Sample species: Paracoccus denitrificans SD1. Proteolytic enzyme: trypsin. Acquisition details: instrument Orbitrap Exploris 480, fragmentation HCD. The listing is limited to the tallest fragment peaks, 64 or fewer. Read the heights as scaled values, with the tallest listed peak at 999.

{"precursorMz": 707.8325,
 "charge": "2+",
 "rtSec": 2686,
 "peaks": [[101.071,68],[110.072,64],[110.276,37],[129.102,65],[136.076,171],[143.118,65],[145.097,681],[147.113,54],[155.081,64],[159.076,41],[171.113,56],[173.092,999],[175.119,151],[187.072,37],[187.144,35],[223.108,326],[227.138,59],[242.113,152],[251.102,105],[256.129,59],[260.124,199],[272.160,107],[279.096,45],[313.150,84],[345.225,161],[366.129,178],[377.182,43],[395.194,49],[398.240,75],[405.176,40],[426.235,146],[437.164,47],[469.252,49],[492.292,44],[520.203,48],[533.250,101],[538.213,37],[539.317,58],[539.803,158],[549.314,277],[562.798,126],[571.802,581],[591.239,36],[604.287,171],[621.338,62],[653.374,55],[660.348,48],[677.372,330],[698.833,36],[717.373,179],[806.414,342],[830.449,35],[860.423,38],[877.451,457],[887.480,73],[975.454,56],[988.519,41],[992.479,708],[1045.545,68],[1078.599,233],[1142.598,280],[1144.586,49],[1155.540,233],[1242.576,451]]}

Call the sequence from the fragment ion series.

The precursor's neutral mass is 1413.650 Da, given m/z 707.8325 and charge 2+.

Start at 19.018 (water plus a proton) and follow the y series from the C-terminus:
y1 175.119: +156.101 = R
y3 345.225: +170.106 = perhaps A + V, or G + L/I (order unknown)
y4 492.292: +147.067 = F
y5 549.314: +57.022 = G
y6 677.372: +128.058 = Q
y7 806.414: +129.042 = E
y8 877.451: +71.037 = A
y9 992.479: +115.028 = D
y10 1155.540: +163.061 = Y
y11 1242.576: +87.036 = S
Gap between the last y ion and the whole peptide (MH+): 172.08 = perhaps A + T (order unknown)

The b series goes from the N-terminus, and its starting value is a proton (1.007):
b2 173.092: +172.085 = perhaps A + T (order unknown)
b3 260.124: +87.032 = S
b5 538.213: +278.089 = perhaps D + Y, or F + M, or M + M(+15.99) (order unknown)

Putting the steps together: <172.085>SYDAEQGF<170.106>R. This is not a full sequence.

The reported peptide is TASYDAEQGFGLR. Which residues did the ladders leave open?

Gap 172.085 -> TA (172.085)
Gap 170.106 -> GL (170.106)
The whole peptide comes to 1413.652 Da, against 1413.650 measured.

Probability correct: 99%
Marked peaks:
- imm Q, 101.071
- imm Y, 136.076
- internal GL-CO, 143.118
- a2, 145.097
- b2-H2O, 155.081
- internal AS, 159.076
- internal GL, 171.113
- b2, 173.092
- y1, 175.119
- internal DA, 187.072
- internal SY-CO, 223.108
- b3-H2O, 242.113
- internal SY, 251.102
- b3, 260.124
- internal YD, 279.096
- y3, 345.225
- internal SYD, 366.129
- y7-NH3^2+, 395.194
- b4-H2O, 405.176
- internal ASYD, 437.164
- y4, 492.292
- b5-H2O, 520.203
- b5, 538.213
- y5, 549.314
- b6-H2O, 591.239
- y6-NH3, 660.348
- y6, 677.372
- precursor-H2O^2+, 698.833
- y7, 806.414
- y8-NH3, 860.423
- y8, 877.451
- y9-NH3, 975.454
- y9, 992.479
- y10, 1155.540
- y11, 1242.576
Apparently also in the isolation window: TAVPGTGIIAGGPM(ox)R, charge 2, m/z 707.38; its peaks: b3 272.160, b5 426.235, y5 533.250, y6 604.287, y7 717.373, y8 830.449, y9 887.480, y10 988.519, y11 1045.545, y12 1142.598